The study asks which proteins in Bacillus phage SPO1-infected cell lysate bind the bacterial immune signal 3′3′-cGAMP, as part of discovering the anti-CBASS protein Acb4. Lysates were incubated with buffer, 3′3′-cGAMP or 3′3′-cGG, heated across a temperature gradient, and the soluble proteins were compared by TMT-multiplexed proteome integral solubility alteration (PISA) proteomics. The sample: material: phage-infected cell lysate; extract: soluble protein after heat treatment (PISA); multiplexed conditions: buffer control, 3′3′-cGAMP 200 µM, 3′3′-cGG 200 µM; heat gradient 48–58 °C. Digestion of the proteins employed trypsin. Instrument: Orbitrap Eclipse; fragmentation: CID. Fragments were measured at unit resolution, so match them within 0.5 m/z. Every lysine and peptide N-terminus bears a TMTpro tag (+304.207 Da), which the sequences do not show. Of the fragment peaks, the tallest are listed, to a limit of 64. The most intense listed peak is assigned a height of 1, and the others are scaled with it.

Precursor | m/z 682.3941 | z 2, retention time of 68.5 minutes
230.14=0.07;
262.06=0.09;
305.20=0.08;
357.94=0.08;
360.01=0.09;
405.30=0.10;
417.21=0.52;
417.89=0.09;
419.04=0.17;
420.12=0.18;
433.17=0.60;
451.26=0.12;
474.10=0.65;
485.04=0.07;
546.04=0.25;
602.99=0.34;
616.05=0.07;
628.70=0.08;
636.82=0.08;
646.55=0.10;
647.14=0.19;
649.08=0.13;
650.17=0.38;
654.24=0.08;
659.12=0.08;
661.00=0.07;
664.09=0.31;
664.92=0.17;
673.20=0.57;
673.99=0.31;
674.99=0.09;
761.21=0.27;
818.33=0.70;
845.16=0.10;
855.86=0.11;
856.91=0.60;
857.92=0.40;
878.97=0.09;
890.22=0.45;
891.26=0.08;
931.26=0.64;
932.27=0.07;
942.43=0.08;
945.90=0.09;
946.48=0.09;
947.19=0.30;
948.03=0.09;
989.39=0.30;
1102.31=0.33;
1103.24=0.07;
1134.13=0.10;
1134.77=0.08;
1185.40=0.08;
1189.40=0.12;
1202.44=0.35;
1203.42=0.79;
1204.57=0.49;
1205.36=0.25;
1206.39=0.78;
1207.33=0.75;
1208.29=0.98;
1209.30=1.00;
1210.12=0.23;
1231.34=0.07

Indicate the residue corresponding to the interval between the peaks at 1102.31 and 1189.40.
Peak-to-peak difference 87.09; matches serine (S), residue mass 87.03.

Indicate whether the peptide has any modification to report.
No, none.

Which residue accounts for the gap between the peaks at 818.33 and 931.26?
With a residue mass of 113.08, leucine or isoleucine (L/I) matches the gap of 112.93.

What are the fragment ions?
262.06  y2
357.94  y3-NH3
433.17  b1
474.10  y4
546.04  b2
602.99  y5
673.20  prec-H2O++
761.21  y7 or b5
818.33  y8
890.22  b6
891.26  b6 isotope
931.26  y9
932.27  y9 isotope
989.39  b7
1102.31  b8
1103.24  b8 isotope
1189.40  b9

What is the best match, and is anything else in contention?
QLGASEVISR
Certainty: 0.99

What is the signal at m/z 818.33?
Identity of m/z 818.33: y8 - the last 8 residues (GASEVISR), charge 1+.

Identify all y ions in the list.
y2, y4, y5, y8 and y9.

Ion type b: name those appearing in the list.
b1, b2, b6, b7, b8 and b9.

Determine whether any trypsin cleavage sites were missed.
Count: 0.